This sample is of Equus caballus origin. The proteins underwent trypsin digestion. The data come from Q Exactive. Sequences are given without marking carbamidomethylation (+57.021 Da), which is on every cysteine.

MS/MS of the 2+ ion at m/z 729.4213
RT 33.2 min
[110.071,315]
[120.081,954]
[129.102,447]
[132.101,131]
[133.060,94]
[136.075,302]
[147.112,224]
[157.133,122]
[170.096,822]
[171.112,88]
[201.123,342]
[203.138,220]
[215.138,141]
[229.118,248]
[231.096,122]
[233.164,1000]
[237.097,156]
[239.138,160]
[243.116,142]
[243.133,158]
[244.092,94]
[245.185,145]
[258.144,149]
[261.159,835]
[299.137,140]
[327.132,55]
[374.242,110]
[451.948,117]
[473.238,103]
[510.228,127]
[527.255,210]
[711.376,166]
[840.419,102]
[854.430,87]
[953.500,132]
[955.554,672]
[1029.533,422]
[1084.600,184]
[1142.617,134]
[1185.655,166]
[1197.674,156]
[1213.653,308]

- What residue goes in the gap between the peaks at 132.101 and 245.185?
  Difference 113.084, in line with leucine or isoleucine (L/I) (residue mass 113.084).

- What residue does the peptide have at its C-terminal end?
  L/I, leucine or isoleucine.

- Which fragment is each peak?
  132.101 y(1) | 245.185 y(2) | 955.554 y(9) | 1084.600 y(10) | 1197.674 y(11) | 261.159 b(2) | 374.242 b(3) | 1029.533 b(9) | 1142.617 b(10) | 1213.653 b(11) | 233.164 a(2) | 1185.655 a(11) | 201.123 DI-CO internal | 215.138 LE-CO internal | 229.118 DI internal | 243.133 LE internal | 527.255 PSRAD internal | 120.081 imm. F

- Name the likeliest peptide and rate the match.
  LFLEPSRADIALL, probability 99%

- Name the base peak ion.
  Ion: a(2). m/z: 233.164. Corresponds to the first 2 residues (LF), charge 1+, minus CO.

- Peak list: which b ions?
  b2, b3, b9, b10 and b11.

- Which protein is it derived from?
  Plasminogen (PLG, P80010), residues 185 to 197.